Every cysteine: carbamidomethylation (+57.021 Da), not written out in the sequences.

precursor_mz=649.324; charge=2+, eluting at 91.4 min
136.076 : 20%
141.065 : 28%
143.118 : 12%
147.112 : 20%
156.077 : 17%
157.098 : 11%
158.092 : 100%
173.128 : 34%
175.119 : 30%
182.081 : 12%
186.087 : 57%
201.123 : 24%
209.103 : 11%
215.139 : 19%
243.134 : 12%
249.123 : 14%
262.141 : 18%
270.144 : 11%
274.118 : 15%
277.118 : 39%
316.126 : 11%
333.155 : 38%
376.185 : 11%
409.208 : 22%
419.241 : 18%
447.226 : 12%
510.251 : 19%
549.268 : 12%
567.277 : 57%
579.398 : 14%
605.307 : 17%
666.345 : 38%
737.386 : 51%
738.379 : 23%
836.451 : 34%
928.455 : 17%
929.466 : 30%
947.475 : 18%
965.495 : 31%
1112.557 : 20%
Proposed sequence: NAFEVAVGTFDK
Confidence in the match: 99%
Calculated monoisotopic mass: 1296.6350 Da | Matched intensity: 63% | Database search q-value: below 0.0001 | Protein: tRNA uridine(34) hydroxylase (trhO, Q1LQD7) | Order not fixed by the main ion series: N1-A2
Explained peaks:
147.112	y1 +K
262.141	y2 +D
409.208	y3 +F
510.251	y4 +T
567.277	y5 +G
666.345	y6 +V
737.386	y7 +A
836.451	y8 +V
965.495	y9 +E
1112.557	y10 +F
186.087	b2 +NA
333.155	b3 +F
549.268	y5-18
947.475	y9-18
316.126	b3-17
158.092	a2
157.098	internal-VG
249.123	internal-TF
277.118	internal-FE
376.185	internal-FEV
447.226	internal-AFEV

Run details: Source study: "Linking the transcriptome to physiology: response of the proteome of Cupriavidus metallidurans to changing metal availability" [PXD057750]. Sample source (organism): Cupriavidus metallidurans CH34. Sample details: medium: Tris-buffered mineral salt medium with sodium gluconate. The protease used was trypsin. MS2 spectra: HCD, acquired on Orbitrap Exploris 480.